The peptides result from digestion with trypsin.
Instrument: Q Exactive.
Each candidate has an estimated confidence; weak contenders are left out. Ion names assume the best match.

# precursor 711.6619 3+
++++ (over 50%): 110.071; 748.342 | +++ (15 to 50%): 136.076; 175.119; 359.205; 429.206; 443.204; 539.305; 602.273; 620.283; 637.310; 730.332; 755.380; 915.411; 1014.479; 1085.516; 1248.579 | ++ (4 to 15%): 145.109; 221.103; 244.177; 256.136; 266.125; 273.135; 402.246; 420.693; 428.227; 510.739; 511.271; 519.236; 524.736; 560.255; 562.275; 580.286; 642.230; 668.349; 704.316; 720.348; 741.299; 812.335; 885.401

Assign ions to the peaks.
ion	m/z
y1+	175.119
y3+	402.246
y4+	539.305
y5+	668.349
y6+	755.380
y7+	915.411
y8+	1014.479
y9+	1085.516
y10+	1248.579
b1+	244.177
b2+	359.205
b3+	519.236
b4+	620.283
b5+	748.342
b6+	885.401
b6++	443.204
b7++	524.736
b8++	560.255
b4-H2O+	602.273
b5-H2O+	730.332
a5+	720.348
internal QH	266.125
Imm-H	110.071
Imm-Y	136.076
tag ion	145.109

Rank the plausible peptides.
(+144.10)-VDC(+57.02)TQHYAVC(+57.02)SEHQVR
Match probability: 99%

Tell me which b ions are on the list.
b1, b2, b3, b4, b5, b6, b7 and b8.

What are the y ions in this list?
y1, y3, y4, y5, y6, y7, y8, y9 and y10.

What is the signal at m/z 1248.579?
At m/z 1248.579 the ion is y10+, which denotes the last 10 residues (YAVCSEHQVR), charge 1+.